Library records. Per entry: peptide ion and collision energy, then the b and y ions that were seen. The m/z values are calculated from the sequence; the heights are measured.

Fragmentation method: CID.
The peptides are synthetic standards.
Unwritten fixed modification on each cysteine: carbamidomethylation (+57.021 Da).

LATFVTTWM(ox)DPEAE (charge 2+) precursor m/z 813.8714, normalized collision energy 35
286.176 5 b3
348.140 3 y3
433.245 5 b4
445.193 20 y4
532.313 46 b5
560.220 30 y5
633.361 29 b6
707.255 45 y6
734.408 39 b7
893.335 91 y7
920.488 26 b8
994.382 69 y8
1067.523 24 b9
1095.430 100 y9
1182.550 27 b10
1194.498 16 y10
1279.603 3 b11
1341.567 7 y11
1408.645 17 b12
1479.682 10 b13

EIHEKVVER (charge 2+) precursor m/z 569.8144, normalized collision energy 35
175.119 5 y1
251.653 1 y4^2
304.162 4 y2
380.193 12 b3
403.230 14 y3
448.751 100 y7^2
502.298 20 y4
505.293 31 y8^2
509.235 9 b4
630.393 36 y5
637.330 2 b5
736.399 2 b6
759.436 33 y6
835.467 2 b7
896.495 7 y7
964.510 5 b8

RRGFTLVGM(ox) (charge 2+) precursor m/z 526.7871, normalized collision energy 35
166.053 16 y1
223.075 26 y2
309.677 11 b5^2
313.210 26 b2
322.143 11 y3
366.219 32 b6^2
415.753 100 b7^2
435.227 21 y4
444.264 79 b8^2
731.431 5 b6
740.365 5 y7
830.500 5 b7
887.521 16 b8

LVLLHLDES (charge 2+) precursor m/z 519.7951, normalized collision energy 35
213.160 28 b2
235.092 4 y2
288.697 2 b5^2
326.244 7 b3
350.119 2 y3
402.753 4 b7^2
413.719 5 y7^2
439.328 5 b4
463.203 9 y4
467.274 42 b8^2
576.387 6 b5
600.262 10 y5
689.471 7 b6
713.346 14 y6
804.498 19 b7
826.430 100 y7
925.499 3 y8
933.540 29 b8

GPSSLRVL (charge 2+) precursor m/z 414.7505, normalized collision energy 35
132.102 5 y1
155.081 19 b2
231.170 7 y2
242.114 12 b3
329.146 100 b4
337.713 8 y6^2
349.203 21 b7^2
386.240 11 y7^2
387.271 36 y3
442.230 5 b5
500.355 29 y4
587.388 31 y5
598.331 13 b6
674.420 45 y6
697.399 21 b7

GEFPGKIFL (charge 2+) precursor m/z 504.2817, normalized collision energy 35
187.071 11 b2
260.678 3 y4^2
279.170 14 y2
289.189 14 y5^2
334.140 46 b3
337.715 9 y6^2
365.200 1 b7^2
392.254 4 y3
411.250 84 y7^2
431.193 3 b4
438.734 40 b8^2
488.214 8 b5
577.371 3 y5
616.309 7 b6
674.424 100 y6
729.393 18 b7
821.492 18 y7
876.461 30 b8

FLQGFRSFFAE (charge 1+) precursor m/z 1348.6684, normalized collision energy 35
389.218 1 b3
446.240 2 b4
513.234 1 y4
593.308 5 b5
600.266 2 y5
749.409 42 b6
756.367 11 y6
836.441 16 b7
903.436 11 y7
960.457 26 y8
983.510 12 b8
1088.516 12 y9
1130.578 29 b9
1201.600 100 y10

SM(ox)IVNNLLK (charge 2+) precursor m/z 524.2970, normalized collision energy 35
235.075 36 b2
260.197 5 y2
348.159 27 b3
373.281 4 y3
407.263 2 y7^2
447.227 15 b4
480.781 10 y8^2
487.324 7 y4
561.270 2 b5
601.367 31 y5
675.313 2 b6
700.435 64 y6
788.397 4 b7
813.519 100 y7
901.481 6 b8

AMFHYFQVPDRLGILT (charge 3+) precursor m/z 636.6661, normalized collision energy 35
233.150 3 y2
442.764 23 y8^2
463.205 10 b7^2
492.298 2 y9^2
512.739 42 b8^2
561.266 1 b9^2
696.830 2 b11^2
753.372 3 b12^2
781.882 9 b13^2
838.424 82 b14^2
884.520 36 y8
894.966 100 b15^2
925.403 11 b7
983.588 1 y9
1024.471 15 b8

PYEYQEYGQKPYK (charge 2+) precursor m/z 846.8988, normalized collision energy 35
261.123 29 b2
310.176 6 y2
390.166 58 b3
407.229 100 y3
442.237 2 y7^2
535.324 31 y4
553.229 23 b4
570.788 18 y9^2
643.788 3 b10^2
652.320 20 y10^2
663.382 20 y5
681.288 28 b5
692.314 5 b11^2
716.841 65 y11^2
720.404 72 y6
773.846 7 b12^2
798.372 41 y12^2
810.330 51 b6
883.467 86 y7
973.394 33 b7
1012.510 66 y8
1030.415 7 b8
1140.568 44 y9
1158.474 40 b9
1286.569 80 b10
1303.632 78 y10
1383.622 2 b11
1432.674 32 y11
1546.685 10 b12
1595.738 4 y12